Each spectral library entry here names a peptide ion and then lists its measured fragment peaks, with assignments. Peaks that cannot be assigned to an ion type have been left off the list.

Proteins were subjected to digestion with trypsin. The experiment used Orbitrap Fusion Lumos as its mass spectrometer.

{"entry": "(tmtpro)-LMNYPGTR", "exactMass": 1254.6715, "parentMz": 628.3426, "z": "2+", "mass": [256.129, 305.213, 390.303, 413.213, 418.297, 430.239, 549.338, 576.274, 593.306, 663.381, 707.345, 798.448, 826.442, 838.388], "height": [10, 34, 30, 34, 100, 27, 12, 9, 12, 48, 10, 14, 34, 19], "ion": ["int(PGT)", "tag ion", "a1", "y4-NH3", "b1", "y4", "b2", "y5-NH3", "y5", "b3", "y6", "a4", "b4", "y7"]}
Confidence in the match: 98%

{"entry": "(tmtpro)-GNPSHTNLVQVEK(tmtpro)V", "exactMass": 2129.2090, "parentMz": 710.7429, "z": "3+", "mass": [110.071, 200.139, 216.098, 228.134, 239.114, 305.214, 329.181, 390.209, 399.215, 440.733, 449.738, 476.278, 497.754, 506.759, 550.388, 554.295, 563.301, 612.836, 642.354, 660.363, 676.864, 677.366, 679.430, 769.429, 778.498, 789.478, 797.419, 888.544, 889.535, 898.467, 906.556, 1005.625, 1012.508, 1125.598, 1224.664, 1232.743, 1333.799], "height": [25, 3, 5, 5, 3, 9, 5, 22, 27, 29, 50, 36, 49, 100, 31, 14, 71, 20, 15, 52, 11, 15, 47, 7, 32, 6, 8, 12, 18, 3, 38, 18, 3, 4, 4, 6, 2], "ion": ["imm. H", "int(NL-CO)", "int(TN)", "int(NL)", "int(HT)", "tag ion", "int(TNL)", "b5-H2O^2", "b5^2", "b6-H2O^2", "b6^2", "b2", "b7-H2O^2", "b7^2", "y2", "b8-H2O^2", "b8^2", "b9^2", "b4-H2O", "b4", "b10^2", "b10^2 iso1", "y3", "a5", "y4", "int(QVEK(tmtpro))", "b5", "y5-H2O", "y5-NH3", "b6", "y5", "y6", "b7", "b8", "b9", "y8", "y9"]}
Confidence in the match: 99%

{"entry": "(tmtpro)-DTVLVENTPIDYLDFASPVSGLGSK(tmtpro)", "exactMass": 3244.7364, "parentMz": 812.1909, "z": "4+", "mass": [326.171, 451.319, 524.817, 538.351, 595.373, 620.357, 717.349, 733.439, 765.477, 832.507, 852.511, 961.551, 1048.635, 1075.593, 1176.647], "height": [27, 43, 23, 43, 100, 72, 27, 99, 32, 60, 48, 44, 30, 23, 17], "ion": ["int(PID)", "y1", "y8^2", "y2", "y3", "b3", "int(PIDYLD)", "b4", "y5", "b5", "y6", "b6", "y8", "b7", "b8"]}
Confidence in the match: 99%

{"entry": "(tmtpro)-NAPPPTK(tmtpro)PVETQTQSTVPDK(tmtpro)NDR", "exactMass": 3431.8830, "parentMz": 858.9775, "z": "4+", "mass": [175.119, 230.114, 290.145, 305.215, 326.171, 391.263, 404.187, 418.749, 419.256, 462.300, 490.295, 516.275, 524.789, 555.278, 587.346, 648.898, 657.905, 728.464, 736.656, 755.964, 756.467, 782.919, 783.420, 836.490, 854.729, 854.973, 935.040, 935.535, 981.876, 1048.570, 1134.626, 1135.132, 1147.629, 1184.664, 1248.690, 1335.712, 1423.773, 1463.772, 1472.294, 1547.802, 1564.820, 2119.100], "height": [18, 2, 2, 9, 5, 4, 5, 26, 46, 19, 100, 2, 13, 3, 14, 6, 69, 3, 3, 8, 8, 5, 8, 16, 19, 27, 6, 8, 12, 47, 3, 5, 4, 3, 6, 9, 4, 4, 4, 7, 7, 4], "ion": ["y1", "int(TQ)", "y2", "tag ion", "int(PVE)", "a1", "y3", "y4^2", "b1", "a2", "b2", "y6-NH3^2", "y6^2", "int(PVETQ)", "b3", "b7-H2O^2", "b7^2", "int(PPTK(tmtpro))", "y21^4", "b9^2", "b9^2 iso1", "y11^2", "y11^2 iso1", "y4", "precursor-NH3^4", "precursor-NH3^4 iso1", "b12^2", "b12^2 iso1", "y21^3", "y6", "b16-H2O^2", "b16-NH3^2", "y7", "b17-NH3^2", "y8", "y9", "y20^2", "y10", "y21^2", "y11-NH3", "y11", "y16"]}
Confidence in the match: 99%